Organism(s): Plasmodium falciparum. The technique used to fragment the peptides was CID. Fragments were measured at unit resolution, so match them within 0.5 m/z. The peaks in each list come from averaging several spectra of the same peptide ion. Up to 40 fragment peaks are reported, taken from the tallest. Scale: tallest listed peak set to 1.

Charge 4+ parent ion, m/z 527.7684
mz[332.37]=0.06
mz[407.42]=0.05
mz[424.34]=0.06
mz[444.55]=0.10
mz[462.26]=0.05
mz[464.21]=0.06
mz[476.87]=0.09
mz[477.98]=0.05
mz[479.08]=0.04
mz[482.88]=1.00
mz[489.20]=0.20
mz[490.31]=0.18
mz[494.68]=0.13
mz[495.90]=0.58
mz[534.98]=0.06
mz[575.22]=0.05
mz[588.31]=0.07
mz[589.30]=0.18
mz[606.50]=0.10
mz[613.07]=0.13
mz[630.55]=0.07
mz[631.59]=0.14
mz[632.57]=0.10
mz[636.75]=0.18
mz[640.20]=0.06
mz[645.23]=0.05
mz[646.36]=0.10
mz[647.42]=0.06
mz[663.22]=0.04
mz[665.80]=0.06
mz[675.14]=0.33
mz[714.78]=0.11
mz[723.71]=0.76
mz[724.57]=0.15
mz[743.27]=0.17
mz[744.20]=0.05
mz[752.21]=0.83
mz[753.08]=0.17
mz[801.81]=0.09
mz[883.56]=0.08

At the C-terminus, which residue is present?
Lysine, symbol K.

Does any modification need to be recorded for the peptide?
No, nothing to report.

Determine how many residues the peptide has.
It contains 20 residues.

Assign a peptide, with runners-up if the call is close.
NSAAYVGPSNNEHAISHVLK, 99%

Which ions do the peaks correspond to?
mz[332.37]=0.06 none
mz[407.42]=0.05 none
mz[424.34]=0.06 none
mz[444.55]=0.10 none
mz[462.26]=0.05 none
mz[464.21]=0.06 none
mz[476.87]=0.09 none
mz[477.98]=0.05 none
mz[479.08]=0.04 none
mz[482.88]=1.00 y13+++
mz[489.20]=0.20 b5-H2O
mz[490.31]=0.18 none
mz[494.68]=0.13 none
mz[495.90]=0.58 none
mz[534.98]=0.06 none
mz[575.22]=0.05 none
mz[588.31]=0.07 b6-H2O
mz[589.30]=0.18 b6-NH3 or y16+++
mz[606.50]=0.10 none
mz[613.07]=0.13 none
mz[630.55]=0.07 none
mz[631.59]=0.14 y11++
mz[632.57]=0.10 none
mz[636.75]=0.18 none
mz[640.20]=0.06 none
mz[645.23]=0.05 b7-H2O
mz[646.36]=0.10 b7-NH3
mz[647.42]=0.06 none
mz[663.22]=0.04 b7
mz[665.80]=0.06 none
mz[675.14]=0.33 y12++
mz[714.78]=0.11 none
mz[723.71]=0.76 y13++
mz[724.57]=0.15 none
mz[743.27]=0.17 none
mz[744.20]=0.05 none
mz[752.21]=0.83 y14++
mz[753.08]=0.17 none
mz[801.81]=0.09 y15++
mz[883.56]=0.08 none

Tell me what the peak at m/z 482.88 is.
The peak at m/z 482.88 is assigned to y13+++, which represents the last 13 residues (PSNNEHAISHVLK), charge 3+.

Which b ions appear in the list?
b7.

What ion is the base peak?
Peak m/z 482.88 -> y13+++: the last 13 residues (PSNNEHAISHVLK), charge 3+.